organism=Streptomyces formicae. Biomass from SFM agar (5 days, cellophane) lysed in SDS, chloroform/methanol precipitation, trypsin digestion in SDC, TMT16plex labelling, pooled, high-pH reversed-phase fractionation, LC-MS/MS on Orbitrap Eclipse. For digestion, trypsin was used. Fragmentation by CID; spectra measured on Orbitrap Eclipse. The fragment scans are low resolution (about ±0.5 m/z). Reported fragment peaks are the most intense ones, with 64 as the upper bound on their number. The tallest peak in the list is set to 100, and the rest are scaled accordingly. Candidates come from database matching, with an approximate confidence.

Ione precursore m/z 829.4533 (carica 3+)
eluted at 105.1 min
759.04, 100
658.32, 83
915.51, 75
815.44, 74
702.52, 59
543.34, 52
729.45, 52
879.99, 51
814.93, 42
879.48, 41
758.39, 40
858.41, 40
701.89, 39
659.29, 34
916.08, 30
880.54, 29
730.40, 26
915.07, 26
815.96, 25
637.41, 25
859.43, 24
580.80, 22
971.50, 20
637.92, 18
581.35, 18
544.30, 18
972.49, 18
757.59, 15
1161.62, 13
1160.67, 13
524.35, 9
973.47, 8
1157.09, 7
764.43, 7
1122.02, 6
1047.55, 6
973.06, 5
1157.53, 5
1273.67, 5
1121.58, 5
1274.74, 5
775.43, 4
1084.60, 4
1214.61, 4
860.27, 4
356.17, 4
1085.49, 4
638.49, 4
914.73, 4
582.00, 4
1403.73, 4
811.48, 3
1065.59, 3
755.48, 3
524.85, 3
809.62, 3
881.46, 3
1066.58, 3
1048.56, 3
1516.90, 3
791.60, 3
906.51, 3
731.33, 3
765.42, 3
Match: [TMTpro]-AGFIADPAILELIEADPEAAR (99%)
Elemental formula: C106[13C]7H181N25[15N]2O35
Matched intensity: 60%
Bonds covered: 11 of 20
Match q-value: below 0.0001
Neutral mass: 2485.338 Da
Order not fixed by the main ion series: A1-A5, P7-A8, P17-R21
Matched peaks: {"524.35": "b8++", "543.34": "y5", "544.30": "y5 isotope", "580.80": "b9++", "637.41": "b10++", "658.32": "y6", "659.29": "y6 isotope", "701.89": "b11++", "729.45": "y7", "730.40": "y7 isotope", "758.39": "b12++", "764.43": "b5", "765.42": "b5 isotope", "815.44": "b13++", "858.41": "y8", "859.43": "y8 isotope", "879.48": "b6", "879.99": "b14++", "915.51": "b15++", "971.50": "y9", "1084.60": "y10", "1160.67": "b9", "1273.67": "b10", "1274.74": "b10 isotope"}